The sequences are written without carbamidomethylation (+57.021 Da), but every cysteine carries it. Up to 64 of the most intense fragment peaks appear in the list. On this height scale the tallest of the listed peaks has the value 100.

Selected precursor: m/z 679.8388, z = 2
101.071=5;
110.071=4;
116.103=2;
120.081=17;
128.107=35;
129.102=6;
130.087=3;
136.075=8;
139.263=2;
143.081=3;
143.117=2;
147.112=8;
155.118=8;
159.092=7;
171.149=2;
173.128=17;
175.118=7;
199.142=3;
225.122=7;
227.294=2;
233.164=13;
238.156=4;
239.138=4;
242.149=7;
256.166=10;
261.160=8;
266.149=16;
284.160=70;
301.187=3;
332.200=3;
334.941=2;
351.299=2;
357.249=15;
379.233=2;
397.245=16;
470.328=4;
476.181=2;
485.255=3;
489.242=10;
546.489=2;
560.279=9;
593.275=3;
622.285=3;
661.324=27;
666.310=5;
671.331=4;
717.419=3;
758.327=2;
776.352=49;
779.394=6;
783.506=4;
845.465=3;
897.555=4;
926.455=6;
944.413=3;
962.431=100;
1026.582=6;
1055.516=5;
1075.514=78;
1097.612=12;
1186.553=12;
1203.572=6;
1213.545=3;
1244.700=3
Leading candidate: [+42.0106]-LQIWDTAGQER (possible); else [+42.0106]-IQLWDTAGQER (unlikely); else [+42.0106]-LQLWDTAGQER (unlikely); else [+42.0106]-IQIWDTAGQER (unlikely)
The I/L forms fit the peaks equally well.
Annotation (best match):
101.071=5 (imm. Q);
110.071=4 (?);
116.103=2 (?);
120.081=17 (?);
128.107=35 (a(1));
129.102=6 (?);
130.087=3 (?);
136.075=8 (?);
139.263=2 (?);
143.081=3 (?);
143.117=2 (?);
147.112=8 (?);
155.118=8 (?);
159.092=7 (imm. W);
171.149=2 (?);
173.128=17 (?);
175.118=7 (y(1));
199.142=3 (?);
225.122=7 (?);
227.294=2 (?);
233.164=13 (?);
238.156=4 (?);
239.138=4 (?);
242.149=7 (QI internal);
256.166=10 (a(2));
261.160=8 (?);
266.149=16 (b(2)-H2O);
284.160=70 (b(2));
301.187=3 (?);
332.200=3 (?);
334.941=2 (?);
351.299=2 (?);
357.249=15 (?);
379.233=2 (b(3)-H2O);
397.245=16 (b(3));
470.328=4 (?);
476.181=2 (?);
485.255=3 (?);
489.242=10 (y(4));
546.489=2 (?);
560.279=9 (y(5));
593.275=3 (?);
622.285=3 (?);
661.324=27 (y(6));
666.310=5 (?);
671.331=4 (precursor-NH3²⁺);
717.419=3 (?);
758.327=2 (?);
776.352=49 (y(7));
779.394=6 (?);
783.506=4 (?);
845.465=3 (?);
897.555=4 (?);
926.455=6 (?);
944.413=3 (y(8)-H2O);
962.431=100 (y(8));
1026.582=6 (?);
1055.516=5 (b(9));
1075.514=78 (y(9));
1097.612=12 (?);
1186.553=12 (y(10)-NH3);
1203.572=6 (y(10));
1213.545=3 (?);
1244.700=3 (?)

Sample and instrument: Sample source (organism): Homo sapiens. Digested with trypsin. Dissociation method: HCD.